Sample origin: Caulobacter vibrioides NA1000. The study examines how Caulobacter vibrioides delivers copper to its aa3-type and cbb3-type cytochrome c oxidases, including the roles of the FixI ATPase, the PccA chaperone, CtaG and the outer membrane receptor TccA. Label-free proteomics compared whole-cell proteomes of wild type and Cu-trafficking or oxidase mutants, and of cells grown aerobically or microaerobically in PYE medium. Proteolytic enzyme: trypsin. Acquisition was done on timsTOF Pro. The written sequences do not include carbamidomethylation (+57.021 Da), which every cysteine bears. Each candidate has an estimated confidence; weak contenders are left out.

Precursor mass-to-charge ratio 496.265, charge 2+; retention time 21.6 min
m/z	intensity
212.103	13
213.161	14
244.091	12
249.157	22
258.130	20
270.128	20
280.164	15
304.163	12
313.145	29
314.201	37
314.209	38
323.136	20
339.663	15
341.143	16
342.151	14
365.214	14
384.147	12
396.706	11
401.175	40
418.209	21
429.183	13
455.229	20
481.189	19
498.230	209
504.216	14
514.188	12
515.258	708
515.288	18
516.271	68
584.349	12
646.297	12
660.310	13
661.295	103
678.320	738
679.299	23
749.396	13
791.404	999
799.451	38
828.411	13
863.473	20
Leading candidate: TVIYPNER
Reliability: very high
Modifications: none | Formula: C44H70N12O14 | Matched intensity: 86% | Cleavages seen: 5 of 7 | Measured neutral mass: 990.515 Da
Peak annotations:
212.103	13	PN internal
213.161	14	VI internal
244.091	12	NE internal
249.157	22	?
258.130	20	y4(2+)
270.128	20	?
280.164	15	?
304.163	12	y2
313.145	29	?
314.201	37	?
314.209	38	b3
323.136	20	PNE-18 internal
339.663	15	y5(2+)
341.143	16	PNE internal
342.151	14	?
365.214	14	?
384.147	12	?
396.706	11	?
401.175	40	y3-17
418.209	21	y3
429.183	13	?
455.229	20	?
481.189	19	?
498.230	209	y4-17
504.216	14	?
514.188	12	?
515.258	708	y4
515.288	18	?
516.271	68	?
584.349	12	?
646.297	12	?
660.310	13	y5-18
661.295	103	y5-17
678.320	738	y5
679.299	23	?
749.396	13	?
791.404	999	y6
799.451	38	?
828.411	13	?
863.473	20	?